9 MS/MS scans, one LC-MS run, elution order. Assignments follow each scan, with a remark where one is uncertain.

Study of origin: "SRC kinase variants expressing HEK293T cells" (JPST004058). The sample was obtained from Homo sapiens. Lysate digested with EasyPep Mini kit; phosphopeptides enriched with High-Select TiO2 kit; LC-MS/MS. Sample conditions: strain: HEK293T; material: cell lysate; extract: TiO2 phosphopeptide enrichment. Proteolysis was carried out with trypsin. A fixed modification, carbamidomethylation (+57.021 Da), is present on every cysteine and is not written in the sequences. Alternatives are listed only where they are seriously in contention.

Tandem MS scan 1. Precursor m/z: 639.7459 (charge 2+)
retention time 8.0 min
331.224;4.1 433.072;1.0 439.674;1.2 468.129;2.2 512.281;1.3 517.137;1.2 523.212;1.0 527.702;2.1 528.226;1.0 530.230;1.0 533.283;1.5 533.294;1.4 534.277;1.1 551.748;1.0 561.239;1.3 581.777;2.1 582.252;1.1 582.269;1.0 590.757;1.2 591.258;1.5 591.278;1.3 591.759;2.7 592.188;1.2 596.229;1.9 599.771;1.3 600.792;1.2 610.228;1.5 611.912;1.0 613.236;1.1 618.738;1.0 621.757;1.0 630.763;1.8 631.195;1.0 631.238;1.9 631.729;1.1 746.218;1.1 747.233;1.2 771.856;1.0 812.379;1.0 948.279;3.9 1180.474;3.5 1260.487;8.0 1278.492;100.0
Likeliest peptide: SHY[Phospho]YDSDRR, probability 85% or SHYY[Phospho]DSDRR, probability 5%
The fragments leave the site open.
Chemical formula: C50H72N17O21P | Share of listed intensity explained: 72% | From protein: Histone-lysine N-methyltransferase SETD2 (SETD2, Q9BYW2) | Neutral mass: 1277.477 Da
Interpreted peaks (top candidate): y_2 331.224 | b_3 468.129 | y_7++ 527.702 | y_4 533.283 | precursor-H3PO4++ 590.757 | precursor-H3PO4++ isotope 591.258 | y_8++ 596.229 | b_4 631.195 | precursor-NH3++ 631.238 | b_5 746.218 | b_7 948.279 | precursor 1278.492

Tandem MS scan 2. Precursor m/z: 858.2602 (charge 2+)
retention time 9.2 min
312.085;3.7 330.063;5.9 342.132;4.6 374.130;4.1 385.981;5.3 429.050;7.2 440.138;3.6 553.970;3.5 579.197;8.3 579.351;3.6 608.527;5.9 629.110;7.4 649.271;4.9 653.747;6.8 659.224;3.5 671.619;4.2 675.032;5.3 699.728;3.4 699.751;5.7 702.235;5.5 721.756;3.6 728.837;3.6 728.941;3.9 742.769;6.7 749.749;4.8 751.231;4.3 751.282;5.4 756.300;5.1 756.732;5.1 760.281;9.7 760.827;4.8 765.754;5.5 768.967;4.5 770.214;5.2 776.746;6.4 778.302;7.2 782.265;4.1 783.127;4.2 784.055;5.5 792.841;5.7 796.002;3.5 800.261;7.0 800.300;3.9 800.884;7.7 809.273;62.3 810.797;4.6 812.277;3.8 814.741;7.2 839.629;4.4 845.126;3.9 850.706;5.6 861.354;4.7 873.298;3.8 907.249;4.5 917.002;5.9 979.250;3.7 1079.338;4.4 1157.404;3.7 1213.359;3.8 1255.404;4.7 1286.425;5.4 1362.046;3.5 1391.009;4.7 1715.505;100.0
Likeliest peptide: SEDES[Phospho]ET[Phospho]EDEEEK, probability 98%
Chemical formula: C59H92N14O41P2 | Share of listed intensity explained: 46% | From protein: DNA replication licensing factor MCM3 (MCM3, P25205) | Neutral mass: 1714.506 Da
Interpreted peaks: y_9-H3PO4++ 579.197 | y_5 649.271 | b_6-H3PO4 659.224 | y_12-H3PO4++ 765.754 | y_6 778.302 | precursor-H3PO4++ 809.273 | y_12++ 814.741 | y_7-H3PO4 861.354 | y_9-H3PO4 1157.404 | b_10-H3PO4 1213.359 | y_10-H3PO4 1286.425 | precursor 1715.505

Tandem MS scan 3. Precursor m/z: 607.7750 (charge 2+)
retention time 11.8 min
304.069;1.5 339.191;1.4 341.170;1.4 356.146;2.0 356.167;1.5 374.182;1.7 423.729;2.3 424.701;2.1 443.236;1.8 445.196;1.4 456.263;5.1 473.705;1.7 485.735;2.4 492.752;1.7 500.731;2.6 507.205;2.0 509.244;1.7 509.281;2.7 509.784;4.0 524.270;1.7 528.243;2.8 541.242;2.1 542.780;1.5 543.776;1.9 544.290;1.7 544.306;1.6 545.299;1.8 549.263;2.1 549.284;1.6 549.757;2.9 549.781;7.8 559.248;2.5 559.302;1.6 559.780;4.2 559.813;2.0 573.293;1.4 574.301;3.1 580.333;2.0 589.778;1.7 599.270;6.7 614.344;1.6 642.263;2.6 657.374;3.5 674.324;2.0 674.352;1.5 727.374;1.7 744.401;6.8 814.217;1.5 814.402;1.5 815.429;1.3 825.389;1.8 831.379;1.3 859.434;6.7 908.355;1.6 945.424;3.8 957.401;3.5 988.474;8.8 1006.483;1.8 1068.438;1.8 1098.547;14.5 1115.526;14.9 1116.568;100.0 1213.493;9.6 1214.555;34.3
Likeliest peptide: KEDSLTAS[Phospho]QR, probability 95%
Chemical formula: C45H80N15O22P | Share of listed intensity explained: 16% | From protein: Small EDRK-rich factor 1 (SERF1A, O75920) | Neutral mass: 1213.535 Da
Interpreted peaks: b_3-NH3 356.146 | y_4-H3PO4 443.236 | y_5-H3PO4 544.290 | b_5 573.293 | precursor-NH3++ 599.270 | y_5 642.263 | y_6-H3PO4 657.374 | b_6 674.324 | b_7-H2O 727.374 | y_7-H3PO4 744.401 | b_8-H3PO4 814.402 | y_8-H3PO4 859.434 | y_8 957.401 | y_9-H3PO4 988.474 | y_9-H2O 1068.438

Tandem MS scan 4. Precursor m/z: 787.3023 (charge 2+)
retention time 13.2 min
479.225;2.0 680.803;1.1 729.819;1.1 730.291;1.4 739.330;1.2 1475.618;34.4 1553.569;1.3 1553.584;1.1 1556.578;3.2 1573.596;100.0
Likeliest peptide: DGYGGS[Phospho]RDSYSSSR, probability 30% or DGY[Phospho]GGSRDSYSSSR, probability 10% or DGYGGSRDS[Phospho]YSSSR, probability 5% or DGYGGSRDSYS[Phospho]SSR, probability 5%
The fragments leave the site open.
Neutral mass: 1572.590 Da
Interpreted peaks (top candidate): y_8++ 479.225 | y_13-H3PO4++ 680.803 | precursor 1573.596

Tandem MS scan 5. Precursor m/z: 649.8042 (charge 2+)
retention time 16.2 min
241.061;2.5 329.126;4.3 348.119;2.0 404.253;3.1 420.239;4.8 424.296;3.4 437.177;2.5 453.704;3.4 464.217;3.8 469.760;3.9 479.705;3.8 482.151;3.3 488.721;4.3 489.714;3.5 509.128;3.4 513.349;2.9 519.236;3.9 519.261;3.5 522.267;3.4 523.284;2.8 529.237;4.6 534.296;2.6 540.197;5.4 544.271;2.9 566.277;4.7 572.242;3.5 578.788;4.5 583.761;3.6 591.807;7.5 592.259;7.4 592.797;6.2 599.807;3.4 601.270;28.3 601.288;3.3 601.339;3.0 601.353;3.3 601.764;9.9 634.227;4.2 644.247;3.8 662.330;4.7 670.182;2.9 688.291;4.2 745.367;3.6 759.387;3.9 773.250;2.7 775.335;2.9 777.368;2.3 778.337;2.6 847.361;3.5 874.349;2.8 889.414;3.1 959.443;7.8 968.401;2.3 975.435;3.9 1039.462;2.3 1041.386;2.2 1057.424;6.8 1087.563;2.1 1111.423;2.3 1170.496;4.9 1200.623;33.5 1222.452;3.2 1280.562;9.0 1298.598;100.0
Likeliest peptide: LKLS[Phospho]SGNEENK, probability 85% or LKLSS[Phospho]GNEENK, probability 5%
The fragments leave the site open.
Chemical formula: C50H88N15O23P | Share of listed intensity explained: 32% | From protein: Cysteine and histidine-rich domain-containing protein 1 (CHORDC1, Q9UHD1) | Neutral mass: 1297.594 Da
Interpreted peaks (top candidate): b_4-H3PO4 424.296 | y_4 519.236 | b_4 522.267 | y_10-H3PO4++ 544.271 | y_9-H3PO4 959.443 | y_9 1057.424 | precursor 1298.598

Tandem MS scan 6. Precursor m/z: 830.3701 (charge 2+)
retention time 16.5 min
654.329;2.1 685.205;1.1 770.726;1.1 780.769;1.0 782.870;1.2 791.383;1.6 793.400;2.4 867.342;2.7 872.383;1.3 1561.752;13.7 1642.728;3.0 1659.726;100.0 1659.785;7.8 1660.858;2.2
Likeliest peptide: GQGRSS[Phospho]VDLEESSTK, probability 30% or GQGRS[Phospho]SVDLEESSTK, probability 30%
The fragments leave the site open.
Neutral mass: 1658.726 Da
Interpreted peaks (top candidate): b_7-H3PO4 654.329 | y_7 793.400 | b_8 867.342 | precursor 1659.726

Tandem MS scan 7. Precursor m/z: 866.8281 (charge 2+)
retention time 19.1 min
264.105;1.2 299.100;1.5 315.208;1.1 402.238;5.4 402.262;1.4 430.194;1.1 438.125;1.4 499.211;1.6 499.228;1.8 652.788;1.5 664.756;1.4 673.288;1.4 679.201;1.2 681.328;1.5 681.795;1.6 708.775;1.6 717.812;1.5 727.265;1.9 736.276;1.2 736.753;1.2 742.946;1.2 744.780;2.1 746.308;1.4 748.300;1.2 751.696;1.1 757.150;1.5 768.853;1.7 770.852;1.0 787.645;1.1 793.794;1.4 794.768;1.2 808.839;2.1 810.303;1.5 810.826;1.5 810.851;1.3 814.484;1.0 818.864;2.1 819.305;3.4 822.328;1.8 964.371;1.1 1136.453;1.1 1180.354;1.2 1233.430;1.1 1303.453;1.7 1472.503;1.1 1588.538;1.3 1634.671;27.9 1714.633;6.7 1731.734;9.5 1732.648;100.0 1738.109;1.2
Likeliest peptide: GSGDIS[Phospho]SDS[Phospho]IDHSPAK, probability 40% or GSGDIS[Phospho]S[Phospho]DSIDHSPAK, probability 15% or GSGDISS[Phospho]DS[Phospho]IDHSPAK, probability 15% or GSGDIS[Phospho]SDSIDHS[Phospho]PAK, probability 5%
The fragments leave the site open.
From protein: Histone-lysine N-methyltransferase SUV39H2 (SUV39H2, Q9H5I1) | Neutral mass: 1731.642 Da
Interpreted peaks (top candidate): b_4-H2O 299.100 | y_3 315.208 | y_4 402.238 | b_5 430.194 | b_6-H3PO4 499.211 | y_12++ 708.775 | b_15-H3PO4++ 744.780 | y_10 1136.453 | b_12-H3PO4 1233.430 | y_11 1303.453 | precursor 1732.648

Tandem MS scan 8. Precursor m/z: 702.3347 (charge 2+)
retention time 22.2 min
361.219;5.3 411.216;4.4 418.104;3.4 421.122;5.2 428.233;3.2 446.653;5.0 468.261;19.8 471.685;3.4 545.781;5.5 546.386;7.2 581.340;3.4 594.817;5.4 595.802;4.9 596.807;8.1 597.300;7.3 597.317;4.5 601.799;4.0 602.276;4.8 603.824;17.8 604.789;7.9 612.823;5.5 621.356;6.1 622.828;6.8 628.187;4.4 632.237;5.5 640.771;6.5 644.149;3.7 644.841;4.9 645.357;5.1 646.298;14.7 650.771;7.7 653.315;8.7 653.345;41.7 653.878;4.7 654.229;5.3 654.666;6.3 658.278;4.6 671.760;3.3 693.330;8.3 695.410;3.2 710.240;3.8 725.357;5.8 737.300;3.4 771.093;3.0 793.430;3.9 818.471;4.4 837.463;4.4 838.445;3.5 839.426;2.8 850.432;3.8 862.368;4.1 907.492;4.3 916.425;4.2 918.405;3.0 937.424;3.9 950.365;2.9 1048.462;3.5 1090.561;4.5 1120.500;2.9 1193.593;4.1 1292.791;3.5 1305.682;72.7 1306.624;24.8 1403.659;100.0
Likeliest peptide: ISAESPT[Phospho]GLPSHK, probability 70% or ISAES[Phospho]PTGLPSHK, probability 25%
The fragments leave the site open.
From protein: Synaptotagmin-like protein 4 (SYTL4, Q96C24) | Neutral mass: 1402.655 Da
Interpreted peaks (top candidate): y_4 468.261 | y_5 581.340 | y_12-H3PO4++ 596.807 | y_11++ 602.276 | precursor-H3PO4++ 653.345 | precursor-H2O++ 693.330 | b_8-H3PO4 725.357 | b_9-H3PO4 838.445 | y_8 916.425 | b_9-H2O 918.405 | b_11 1120.500 | precursor 1403.659

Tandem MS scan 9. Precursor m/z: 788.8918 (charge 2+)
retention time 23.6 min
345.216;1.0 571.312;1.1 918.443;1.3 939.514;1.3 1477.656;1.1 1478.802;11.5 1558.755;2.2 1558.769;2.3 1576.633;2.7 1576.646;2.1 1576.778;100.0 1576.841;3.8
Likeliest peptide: RNSVT[Phospho]PLASPEPTK, probability 40% or RNS[Phospho]VTPLASPEPTK, probability 20%
The fragments leave the site open.
Neutral mass: 1575.769 Da
Interpreted peaks (top candidate): y_3 345.216 | y_5 571.312 | y_9 939.514 | precursor 1576.778